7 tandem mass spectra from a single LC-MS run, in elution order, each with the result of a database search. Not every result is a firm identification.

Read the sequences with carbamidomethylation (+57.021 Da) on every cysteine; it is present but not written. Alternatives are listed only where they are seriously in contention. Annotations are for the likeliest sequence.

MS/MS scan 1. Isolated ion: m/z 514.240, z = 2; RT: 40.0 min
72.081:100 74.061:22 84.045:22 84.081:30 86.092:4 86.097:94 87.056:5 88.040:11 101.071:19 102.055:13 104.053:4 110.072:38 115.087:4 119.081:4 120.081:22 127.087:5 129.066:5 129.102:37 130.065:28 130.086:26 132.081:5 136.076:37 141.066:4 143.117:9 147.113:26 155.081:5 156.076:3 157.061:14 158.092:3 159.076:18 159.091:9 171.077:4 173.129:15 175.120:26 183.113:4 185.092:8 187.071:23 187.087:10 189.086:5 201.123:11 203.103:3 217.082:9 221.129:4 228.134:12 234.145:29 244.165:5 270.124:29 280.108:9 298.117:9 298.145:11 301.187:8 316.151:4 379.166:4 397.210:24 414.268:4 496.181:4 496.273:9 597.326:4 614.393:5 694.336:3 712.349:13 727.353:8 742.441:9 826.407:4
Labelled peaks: y1 (147.113); y2 (234.145); y3 (397.210); y4 (496.273); y5 (597.326); y6 (712.349); y1-H2O (129.102); y1-NH3 (130.086); y6-H2O (694.336); b2-H2O (298.117); a1 (102.055); internal DTV (316.151); imm V (72.081); imm T (74.061); imm E-H2O (84.045); imm K-NH3 (84.081); imm D (88.040); imm Y (136.076); imm W (159.091)
Candidates, best first: {"EWDTVYSK": "98%"}
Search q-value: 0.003

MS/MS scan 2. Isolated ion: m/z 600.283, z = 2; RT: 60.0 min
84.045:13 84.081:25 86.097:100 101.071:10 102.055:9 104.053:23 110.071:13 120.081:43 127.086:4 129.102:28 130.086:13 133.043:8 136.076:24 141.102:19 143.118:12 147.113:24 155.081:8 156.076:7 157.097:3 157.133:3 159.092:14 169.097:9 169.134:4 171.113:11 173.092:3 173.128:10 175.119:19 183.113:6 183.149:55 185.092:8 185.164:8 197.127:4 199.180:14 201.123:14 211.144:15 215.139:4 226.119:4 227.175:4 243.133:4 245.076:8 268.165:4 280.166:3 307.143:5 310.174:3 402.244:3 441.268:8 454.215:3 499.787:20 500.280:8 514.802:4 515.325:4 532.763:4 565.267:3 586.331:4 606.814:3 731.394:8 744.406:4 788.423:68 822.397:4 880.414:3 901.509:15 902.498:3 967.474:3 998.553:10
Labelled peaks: no assignments
Candidates, best first: not identified

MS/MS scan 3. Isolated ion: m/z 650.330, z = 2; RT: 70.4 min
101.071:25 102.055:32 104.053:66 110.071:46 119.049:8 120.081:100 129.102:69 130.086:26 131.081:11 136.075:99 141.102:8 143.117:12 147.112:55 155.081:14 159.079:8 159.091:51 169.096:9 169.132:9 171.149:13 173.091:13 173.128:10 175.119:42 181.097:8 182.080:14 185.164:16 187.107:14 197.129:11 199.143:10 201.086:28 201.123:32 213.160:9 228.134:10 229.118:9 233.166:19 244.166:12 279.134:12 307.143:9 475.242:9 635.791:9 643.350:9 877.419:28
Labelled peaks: no assignments
Candidates, best first: no reliable match

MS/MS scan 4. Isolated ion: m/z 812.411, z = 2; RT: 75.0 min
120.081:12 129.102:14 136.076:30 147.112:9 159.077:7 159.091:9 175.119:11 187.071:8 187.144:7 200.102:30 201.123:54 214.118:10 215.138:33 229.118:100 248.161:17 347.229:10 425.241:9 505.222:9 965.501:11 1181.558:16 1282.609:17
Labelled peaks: no assignments
Candidates, best first: no peptide assigned

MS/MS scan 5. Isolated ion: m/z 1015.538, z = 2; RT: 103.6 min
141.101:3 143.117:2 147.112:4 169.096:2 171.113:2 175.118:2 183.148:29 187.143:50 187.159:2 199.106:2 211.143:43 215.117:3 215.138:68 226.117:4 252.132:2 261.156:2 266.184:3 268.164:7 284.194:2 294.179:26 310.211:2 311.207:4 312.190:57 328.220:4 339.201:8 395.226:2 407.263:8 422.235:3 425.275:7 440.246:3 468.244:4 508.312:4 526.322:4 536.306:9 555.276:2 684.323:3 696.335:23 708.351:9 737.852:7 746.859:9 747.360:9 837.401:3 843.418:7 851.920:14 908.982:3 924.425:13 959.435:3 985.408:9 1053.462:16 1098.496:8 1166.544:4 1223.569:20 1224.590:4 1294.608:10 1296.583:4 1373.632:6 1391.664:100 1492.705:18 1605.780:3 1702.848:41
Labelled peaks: no assignments
Candidates, best first: not identified

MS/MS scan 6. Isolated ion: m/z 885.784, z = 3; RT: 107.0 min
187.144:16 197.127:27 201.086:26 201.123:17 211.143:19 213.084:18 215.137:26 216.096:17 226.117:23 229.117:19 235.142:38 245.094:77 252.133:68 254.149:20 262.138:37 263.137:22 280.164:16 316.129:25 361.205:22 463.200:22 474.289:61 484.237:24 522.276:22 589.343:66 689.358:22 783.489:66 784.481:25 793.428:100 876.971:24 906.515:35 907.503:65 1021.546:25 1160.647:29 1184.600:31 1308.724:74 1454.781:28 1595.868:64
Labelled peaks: no assignments
Candidates, best first: unknown

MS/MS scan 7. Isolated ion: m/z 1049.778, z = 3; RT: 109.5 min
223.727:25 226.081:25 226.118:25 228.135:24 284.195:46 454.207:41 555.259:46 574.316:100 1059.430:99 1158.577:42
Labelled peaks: y3 (454.207); y4 (555.259); b3 (284.195); internal GLG (228.135)
Candidates, best first: {"VAIFGLGDQGGYGDNFCDAM(+15.99)DELMTCFK": "50%", "VAIFGLGDQGGYGDNFCDAMDELM(+15.99)TCFK": "10%"}

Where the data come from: Sample source (organism): Phaeocystis antarctica. Enzyme: trypsin. Instrument: Q Exactive.